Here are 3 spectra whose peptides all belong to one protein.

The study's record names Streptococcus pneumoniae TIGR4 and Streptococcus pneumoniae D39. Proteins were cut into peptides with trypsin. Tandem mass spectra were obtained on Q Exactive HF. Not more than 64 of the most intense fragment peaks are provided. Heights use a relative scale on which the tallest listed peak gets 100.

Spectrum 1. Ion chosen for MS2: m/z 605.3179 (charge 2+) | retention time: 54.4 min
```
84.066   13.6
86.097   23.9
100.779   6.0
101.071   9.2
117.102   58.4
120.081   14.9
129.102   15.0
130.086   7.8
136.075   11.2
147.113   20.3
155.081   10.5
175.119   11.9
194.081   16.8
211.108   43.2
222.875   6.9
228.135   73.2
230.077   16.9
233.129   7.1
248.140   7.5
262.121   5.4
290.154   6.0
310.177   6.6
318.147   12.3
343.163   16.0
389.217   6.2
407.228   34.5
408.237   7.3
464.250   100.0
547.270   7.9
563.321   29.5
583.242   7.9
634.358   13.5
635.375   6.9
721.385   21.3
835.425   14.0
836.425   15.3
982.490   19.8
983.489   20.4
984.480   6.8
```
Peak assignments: 147.113 (y1) | 310.177 (y2) | 407.228 (y3) | 464.250 (y4) | 563.321 (y5) | 634.358 (y6) | 721.385 (y7) | 835.425 (y8) | 982.490 (y9) | 228.135 (b2) | 129.102 (y1-H2O) | 130.086 (y1-NH3) | 389.217 (y3-H2O) | 547.270 (y10-NH3 2+) | 211.108 (b2-NH3) | 155.081 (internal GP) | 318.147 (internal GPY) | 101.071 (Imm-Q) | 120.081 (Imm-F) | 136.075 (Imm-Y) | 983.489 (y9 iso1)
Candidate sequences:
1. VQFNSAVGPYK - 99%

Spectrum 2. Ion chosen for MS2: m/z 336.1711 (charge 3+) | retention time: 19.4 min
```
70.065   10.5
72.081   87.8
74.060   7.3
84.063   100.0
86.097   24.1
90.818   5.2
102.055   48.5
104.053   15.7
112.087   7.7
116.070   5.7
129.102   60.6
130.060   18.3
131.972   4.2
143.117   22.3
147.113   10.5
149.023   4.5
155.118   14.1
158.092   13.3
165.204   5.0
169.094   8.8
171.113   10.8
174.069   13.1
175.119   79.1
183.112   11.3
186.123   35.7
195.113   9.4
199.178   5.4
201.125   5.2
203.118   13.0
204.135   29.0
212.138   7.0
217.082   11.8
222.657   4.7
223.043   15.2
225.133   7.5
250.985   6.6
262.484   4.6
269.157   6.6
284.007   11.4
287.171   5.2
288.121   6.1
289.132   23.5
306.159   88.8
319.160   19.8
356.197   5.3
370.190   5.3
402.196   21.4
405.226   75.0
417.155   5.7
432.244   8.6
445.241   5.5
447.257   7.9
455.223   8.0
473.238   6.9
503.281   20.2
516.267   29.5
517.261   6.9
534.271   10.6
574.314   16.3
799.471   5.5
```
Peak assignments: 175.119 (y1) | 306.159 (y2) | 405.226 (y3) | 203.118 (y3 2+) | 534.271 (y4) | 186.123 (b2) | 287.171 (b3) | 402.196 (b4) | 473.238 (b5) | 158.092 (y1-NH3) | 289.132 (y2-NH3) | 169.094 (b2-NH3) | 269.157 (b3-H2O) | 455.223 (b5-H2O) | 445.241 (a5) | 217.082 (internal TD) | 72.081 (Imm-V) | 74.060 (Imm-T) | 102.055 (Imm-E) | 104.053 (Imm-M) | 112.087 (Imm-R-NH3)
Candidate sequences:
1. GKTDAEVMR - 99%

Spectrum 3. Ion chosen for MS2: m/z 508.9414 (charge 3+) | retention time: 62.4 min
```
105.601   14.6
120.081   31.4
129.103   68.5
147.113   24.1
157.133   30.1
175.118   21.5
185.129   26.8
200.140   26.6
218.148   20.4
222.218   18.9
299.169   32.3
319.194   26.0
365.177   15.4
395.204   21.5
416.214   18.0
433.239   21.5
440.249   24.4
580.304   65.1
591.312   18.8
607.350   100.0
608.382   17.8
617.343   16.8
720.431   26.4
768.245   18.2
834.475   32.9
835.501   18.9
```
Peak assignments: 147.113 (y1) | 218.148 (y2) | 319.194 (y3) | 433.239 (y4) | 580.304 (y5) | 617.343 (b5) | 129.103 (y1-H2O) | 200.140 (y2-H2O) | 416.214 (y4-NH3) | 120.081 (Imm-F)
Candidate sequences:
1. LKDIM(ox)TNIFNTAK - 99%
Another precursor seems to contribute: LANIVIGYR, 2+, precursor 509.81. Ions: 175.118 (y1) | 185.129 (b2) | 299.169 (b3) | 395.204 (y3) | 607.350 (y5) | 834.475 (y7)

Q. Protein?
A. Glutamate dehydrogenase (gdhA, A0A0H2ZR49, Streptococcus pneumoniae).

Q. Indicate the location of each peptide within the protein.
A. VQFNSAVGPYK (83-93), GKTDAEVMR (138-146), LKDIMTNIFNTAK (402-414).

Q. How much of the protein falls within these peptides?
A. Coverage = 33/448 residues = 7%.